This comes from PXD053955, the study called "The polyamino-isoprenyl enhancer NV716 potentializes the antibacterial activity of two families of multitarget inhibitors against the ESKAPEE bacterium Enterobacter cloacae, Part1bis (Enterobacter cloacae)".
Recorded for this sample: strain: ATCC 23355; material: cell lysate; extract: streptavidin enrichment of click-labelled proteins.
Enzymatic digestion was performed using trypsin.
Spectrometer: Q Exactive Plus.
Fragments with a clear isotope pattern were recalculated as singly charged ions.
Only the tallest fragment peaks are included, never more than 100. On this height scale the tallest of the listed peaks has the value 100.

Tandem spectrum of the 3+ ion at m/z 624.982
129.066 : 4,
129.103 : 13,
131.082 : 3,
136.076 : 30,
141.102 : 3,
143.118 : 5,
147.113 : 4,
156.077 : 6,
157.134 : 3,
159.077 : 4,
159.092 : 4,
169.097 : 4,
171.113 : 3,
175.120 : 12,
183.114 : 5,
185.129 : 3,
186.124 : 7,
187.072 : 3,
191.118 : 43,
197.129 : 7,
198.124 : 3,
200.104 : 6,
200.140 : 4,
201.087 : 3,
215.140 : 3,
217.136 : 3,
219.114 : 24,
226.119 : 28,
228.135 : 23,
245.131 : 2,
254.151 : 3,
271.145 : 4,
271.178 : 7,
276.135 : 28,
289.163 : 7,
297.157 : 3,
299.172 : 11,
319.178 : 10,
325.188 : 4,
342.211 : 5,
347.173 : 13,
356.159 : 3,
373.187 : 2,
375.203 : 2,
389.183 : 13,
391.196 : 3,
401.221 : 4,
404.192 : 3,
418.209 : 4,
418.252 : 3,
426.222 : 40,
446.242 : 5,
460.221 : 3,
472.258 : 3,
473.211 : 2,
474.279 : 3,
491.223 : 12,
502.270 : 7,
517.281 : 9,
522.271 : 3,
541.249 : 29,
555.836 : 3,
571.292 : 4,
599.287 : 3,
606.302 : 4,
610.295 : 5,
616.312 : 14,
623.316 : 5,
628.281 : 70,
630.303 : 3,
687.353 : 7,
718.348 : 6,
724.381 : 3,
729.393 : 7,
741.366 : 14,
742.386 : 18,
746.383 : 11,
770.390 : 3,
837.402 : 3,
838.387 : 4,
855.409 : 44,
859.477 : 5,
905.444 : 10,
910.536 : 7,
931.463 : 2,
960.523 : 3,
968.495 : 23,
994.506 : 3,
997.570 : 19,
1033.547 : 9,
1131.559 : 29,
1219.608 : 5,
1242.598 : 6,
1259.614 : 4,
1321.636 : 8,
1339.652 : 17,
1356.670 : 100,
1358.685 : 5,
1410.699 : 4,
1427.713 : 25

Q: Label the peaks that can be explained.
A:
  156.077 y(1) +H
  426.222 y(4) +GGR
  855.409 y(8)
  968.495 y(9) +L
  1131.559 y(10) +Y
  1259.614 y(11) +Q
  1356.670 y(12) +P
  1427.713 y(13) +A
  219.114 b(2) +FA
  276.135 b(3) +G
  347.173 b(4) +A
  446.242 b(5) +V
  517.281 b(6) +A
  742.386 b(8) +PQ
  837.402 y(8)-H2O
  838.387 y(8)-NH3
  1242.598 y(11)-NH3
  1339.652 y(12)-NH3
  724.381 b(8)-H2O
  191.118 a(2)
  319.178 a(4)
  418.252 a(5)
  129.066 AG internal
  141.102 AP-CO internal
  143.118 AV-CO internal
  169.097 AP internal
  171.113 AV internal
  198.124 PQ-CO internal
  200.104 AGA internal
  226.119 PQ internal
  228.135 GAV internal
  297.157 APQ internal
  299.172 AGAV internal
  389.183 PQY internal
  460.221 APQY internal
  502.270 PQYL internal
  136.076 imm. Y

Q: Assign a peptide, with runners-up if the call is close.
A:
- FAGAVAPQYLDISNGGRH	0.99

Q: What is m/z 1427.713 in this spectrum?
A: The ion y(13) gives the peak at m/z 1427.713; it corresponds to the last 13 residues (APQYLDISNGGRH), charge 1+.

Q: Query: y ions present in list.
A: y1, y4, y8, y9, y10, y11, y12 and y13.

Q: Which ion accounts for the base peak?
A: The ion observed at m/z 1356.670 is y(12). It represents the last 12 residues (PQYLDISNGGRH), charge 1+.

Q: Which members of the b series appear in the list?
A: b2, b3, b4, b5, b6 and b8.